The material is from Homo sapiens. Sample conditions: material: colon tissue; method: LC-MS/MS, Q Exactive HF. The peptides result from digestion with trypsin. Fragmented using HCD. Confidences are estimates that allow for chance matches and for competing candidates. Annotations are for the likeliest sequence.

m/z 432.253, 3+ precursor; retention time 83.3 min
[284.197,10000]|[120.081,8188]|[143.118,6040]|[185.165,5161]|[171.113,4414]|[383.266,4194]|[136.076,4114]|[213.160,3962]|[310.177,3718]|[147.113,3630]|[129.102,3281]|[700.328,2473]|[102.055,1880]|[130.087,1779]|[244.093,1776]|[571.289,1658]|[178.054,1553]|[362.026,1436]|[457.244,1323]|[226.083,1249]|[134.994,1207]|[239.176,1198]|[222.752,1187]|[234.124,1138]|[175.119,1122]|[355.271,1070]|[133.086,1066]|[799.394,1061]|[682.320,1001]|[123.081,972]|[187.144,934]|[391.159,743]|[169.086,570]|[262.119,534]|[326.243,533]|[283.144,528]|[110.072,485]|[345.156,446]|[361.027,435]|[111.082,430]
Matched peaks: y1 (147.113); y2 (310.177); y3 (457.244); y4 (571.289); y5 (700.328); y6 (799.394); b2 (171.113); b3 (284.197); b4 (383.266); y1-18 (129.102); y1-17 (130.087); y5-18 (682.320); a2 (143.118); a4 (355.271); VI-28 internal (185.165); VI internal (213.160); EN-18 internal (226.083); NF-28 internal (234.124); EN internal (244.093); NF internal (262.119); IVL internal (326.243); ENF internal (391.159); Imm-E (102.055); Imm-F (120.081); Imm-Y (136.076)
Interpretation: AVIVLVENFYK
Match probability: 99%
Mods: none; Chemical formula: C63H99N13O16; Matched intensity: 85%; Source protein: Protein S100-A16 (S100A16, Q96FQ6); Precursor neutral mass: 1293.737 Da